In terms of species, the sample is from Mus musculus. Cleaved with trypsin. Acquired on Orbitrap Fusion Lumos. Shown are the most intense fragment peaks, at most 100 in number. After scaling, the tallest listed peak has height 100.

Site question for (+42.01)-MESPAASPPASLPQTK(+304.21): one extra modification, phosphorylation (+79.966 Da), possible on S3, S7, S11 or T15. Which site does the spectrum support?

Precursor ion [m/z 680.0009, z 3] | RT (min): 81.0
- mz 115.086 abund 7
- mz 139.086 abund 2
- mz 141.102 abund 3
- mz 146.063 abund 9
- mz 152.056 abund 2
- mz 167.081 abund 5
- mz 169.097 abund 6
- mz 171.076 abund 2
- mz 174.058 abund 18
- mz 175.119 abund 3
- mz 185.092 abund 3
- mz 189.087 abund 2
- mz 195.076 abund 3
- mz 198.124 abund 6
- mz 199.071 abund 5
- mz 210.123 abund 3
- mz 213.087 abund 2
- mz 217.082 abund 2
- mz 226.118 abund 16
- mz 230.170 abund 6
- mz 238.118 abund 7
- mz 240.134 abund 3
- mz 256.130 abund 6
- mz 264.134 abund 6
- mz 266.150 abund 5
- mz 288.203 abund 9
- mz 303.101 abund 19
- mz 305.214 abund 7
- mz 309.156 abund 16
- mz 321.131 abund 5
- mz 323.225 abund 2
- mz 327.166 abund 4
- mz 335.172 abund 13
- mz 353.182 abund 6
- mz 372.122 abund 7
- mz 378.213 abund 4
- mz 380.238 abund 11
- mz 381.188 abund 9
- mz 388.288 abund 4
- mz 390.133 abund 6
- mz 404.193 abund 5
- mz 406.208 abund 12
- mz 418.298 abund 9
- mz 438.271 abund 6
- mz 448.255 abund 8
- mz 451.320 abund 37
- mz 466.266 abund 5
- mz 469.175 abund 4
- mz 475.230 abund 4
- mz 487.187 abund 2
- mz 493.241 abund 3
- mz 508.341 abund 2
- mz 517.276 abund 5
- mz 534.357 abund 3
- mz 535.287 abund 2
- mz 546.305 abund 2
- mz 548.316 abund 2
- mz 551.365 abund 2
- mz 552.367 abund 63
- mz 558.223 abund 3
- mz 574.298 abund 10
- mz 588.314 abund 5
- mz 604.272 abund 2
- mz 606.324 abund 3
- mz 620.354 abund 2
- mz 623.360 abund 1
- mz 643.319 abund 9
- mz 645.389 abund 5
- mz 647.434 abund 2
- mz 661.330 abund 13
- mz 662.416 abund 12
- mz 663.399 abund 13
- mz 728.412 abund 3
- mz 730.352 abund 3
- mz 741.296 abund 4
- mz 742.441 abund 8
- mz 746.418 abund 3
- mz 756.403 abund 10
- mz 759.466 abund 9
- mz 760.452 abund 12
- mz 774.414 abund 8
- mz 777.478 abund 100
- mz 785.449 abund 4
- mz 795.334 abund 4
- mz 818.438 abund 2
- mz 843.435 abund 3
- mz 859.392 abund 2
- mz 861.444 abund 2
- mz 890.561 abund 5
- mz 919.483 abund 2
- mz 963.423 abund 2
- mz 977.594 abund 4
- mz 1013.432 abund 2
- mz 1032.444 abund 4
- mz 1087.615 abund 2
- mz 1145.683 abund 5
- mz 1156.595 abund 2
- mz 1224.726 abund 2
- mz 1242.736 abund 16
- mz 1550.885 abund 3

Checked against b3 at 390.133, b4 at 487.187 and b5 at 558.223: S7 fits, no fit for S3. Judged by y6 at 977.594, y8 at 1145.683 and y9 at 1242.736, the fit is to S7 and not to S11. Compatible with y2 at 552.367, y4 at 777.478 and y9 at 1242.736: S7. Not compatible: T15. site: S7 | peptide: (+42.01)-MESPAAS(+79.97)PPASLPQTK(+304.21).

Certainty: almost certain
Peak annotations: 141.102 = internal-PA-CO | 146.063 = a1 | 167.081 = internal-SP-H2O | 169.097 = internal-PA | 174.058 = b1 | 185.092 = internal-SP | 189.087 = internal-ES-CO | 198.124 = internal-PQ-CO | 199.071 = internal-ES-H2O | 217.082 = internal-ES | 226.118 = internal-PQ | 238.118 = internal-SPA-H2O | 240.134 = internal-PAA | 256.130 = internal-SPA | 266.150 = internal-PPA | 303.101 = b2 | 305.214 = cleaved tag | 309.156 = internal-PQT-H2O | 327.166 = internal-PQT | 353.182 = internal-PPAS | 372.122 = b3-H2O | 380.238 = y4-H2O 2+ | 390.133 = b3 | 451.320 = y1 | 466.266 = internal-PPASL | 469.175 = b4-H2O | 487.187 = b4 | 534.357 = y2-H2O | 552.367 = y2 | 558.223 = b5 | 662.416 = y3-H2O | 663.399 = y3-NH3 | 759.466 = y4-H2O | 760.452 = y4-NH3 | 777.478 = y4 | 795.334 = b8-H3PO4 | 890.561 = y5 | 963.423 = b10-H3PO4 | 977.594 = y6 | 1145.683 = y8 | 1224.726 = y9-H2O | 1242.736 = y9 | 1550.885 = y13-H3PO4